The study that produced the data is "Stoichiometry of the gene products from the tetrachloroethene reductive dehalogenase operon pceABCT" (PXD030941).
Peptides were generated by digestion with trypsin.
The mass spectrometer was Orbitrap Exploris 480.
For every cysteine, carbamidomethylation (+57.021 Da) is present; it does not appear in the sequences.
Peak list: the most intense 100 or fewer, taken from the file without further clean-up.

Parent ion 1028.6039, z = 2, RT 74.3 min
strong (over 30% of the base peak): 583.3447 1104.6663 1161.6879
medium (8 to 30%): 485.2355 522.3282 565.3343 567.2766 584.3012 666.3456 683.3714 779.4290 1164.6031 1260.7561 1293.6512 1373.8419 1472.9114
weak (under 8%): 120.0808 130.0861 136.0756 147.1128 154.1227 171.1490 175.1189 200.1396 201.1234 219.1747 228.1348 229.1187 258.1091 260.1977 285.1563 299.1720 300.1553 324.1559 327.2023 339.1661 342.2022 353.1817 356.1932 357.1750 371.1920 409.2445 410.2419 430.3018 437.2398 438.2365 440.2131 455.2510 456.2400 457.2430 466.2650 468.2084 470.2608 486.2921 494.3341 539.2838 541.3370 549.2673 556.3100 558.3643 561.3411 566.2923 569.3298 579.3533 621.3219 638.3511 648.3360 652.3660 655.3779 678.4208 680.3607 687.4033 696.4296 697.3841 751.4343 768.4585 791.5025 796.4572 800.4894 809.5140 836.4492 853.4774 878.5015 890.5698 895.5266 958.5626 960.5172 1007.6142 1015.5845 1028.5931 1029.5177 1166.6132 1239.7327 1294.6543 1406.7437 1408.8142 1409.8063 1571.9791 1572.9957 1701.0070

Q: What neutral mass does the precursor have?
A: Using (m/z − 1.00728) × 2, the mass is 2055.193 Da.

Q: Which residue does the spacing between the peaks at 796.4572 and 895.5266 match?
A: A residue mass of 99.0684, that of valine (V), matches the observed gap of 99.0694.

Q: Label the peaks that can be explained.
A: y(1)-NH3 (130.0861) | y(1) (147.1128) | a(2) (200.1396) | EV-CO internal (201.1234) | b(2) (228.1348) | EV internal (229.1187) | GAE internal (258.1091) | y(2) (260.1977) | b(3) (285.1563) | AEV internal (300.1553) | PPE internal (324.1559) | b(4)-NH3 (339.1661) | GPPT internal (353.1817) | b(4) (356.1932) | GAEV internal (357.1750) | LGAE internal (371.1920) | PPTL internal (409.2445) | LPPE internal (437.2398) | a(5) (457.2430) | b(5)-NH3 (468.2084) | b(5) (485.2355) | y(4) (486.2921) | PPTLL internal (522.3282) | a(6) (556.3100) | y(5)-H2O (565.3343) | b(6)-H2O (566.2923) | b(6)-NH3 (567.2766) | y(5) (583.3447) | b(6) (584.3012) | a(7) (655.3779) | b(7)-NH3 (666.3456) | y(6)-H2O (678.4208) | b(7) (683.3714) | y(6) (696.4296) | a(8) (768.4585) | b(8)-NH3 (779.4290) | y(7)-H2O (791.5025) | b(8) (796.4572) | y(7) (809.5140) | b(9)-NH3 (878.5015) | b(9) (895.5266) | y(9) (1007.6142) | y(10) (1104.6663) | y(11) (1161.6879) | y(12) (1260.7561) | y(13) (1373.8419) | y(14) (1472.9114) | y(15) (1571.9791) | y(15) isotope (1572.9957) | y(16) (1701.0070)

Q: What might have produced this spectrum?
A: NLGAEVVLVGPPTLLPPEIK (almost certain, 99%)

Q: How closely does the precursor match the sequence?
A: Expected m/z 1028.6063; deviation -2.3 ppm.

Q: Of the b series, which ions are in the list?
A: b2, b3, b4, b5, b6, b7, b8 and b9.